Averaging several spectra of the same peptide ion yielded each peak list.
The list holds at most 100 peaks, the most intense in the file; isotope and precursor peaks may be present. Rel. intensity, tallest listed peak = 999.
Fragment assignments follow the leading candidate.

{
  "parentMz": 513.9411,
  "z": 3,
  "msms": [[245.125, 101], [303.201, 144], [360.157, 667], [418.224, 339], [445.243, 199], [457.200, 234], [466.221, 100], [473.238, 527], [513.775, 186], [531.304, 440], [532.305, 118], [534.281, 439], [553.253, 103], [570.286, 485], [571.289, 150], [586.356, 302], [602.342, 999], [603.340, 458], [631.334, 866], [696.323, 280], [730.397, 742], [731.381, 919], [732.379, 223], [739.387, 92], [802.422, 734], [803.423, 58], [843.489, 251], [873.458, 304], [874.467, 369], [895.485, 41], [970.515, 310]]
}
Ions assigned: 303.201 is y3; 418.224 is y4; 531.304 is y5; 602.342 is y6; 731.381 is y7; 802.422 is y8; 873.458 is y9; 970.515 is y10; 534.281 is y11++; 245.125 is b2; 360.157 is b3; 473.238 is b4; 570.286 is b5; 445.243 is a4; 466.221 is internal PPAAE; 532.305 is y5 M+1; 571.289 is b5 M+1; 603.340 is y6 M+1; 732.379 is y7 M+1; 803.423 is y8 M+1
Shortlist:
1) MLDIPPAAEALN[Deamidated]GVK (near certain)
Intensity explained: 69%
Backbone bonds with an ion: 11 of 14
Source protein: Malate dehydrogenase, cytoplasmic (Q08062)
Position in protein: 41-55
Taxon: Zea mays
Stretches of unproven order: M1-L2, G13-K15

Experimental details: Species of origin: Zea mays. The peptide ions were fragmented by CID.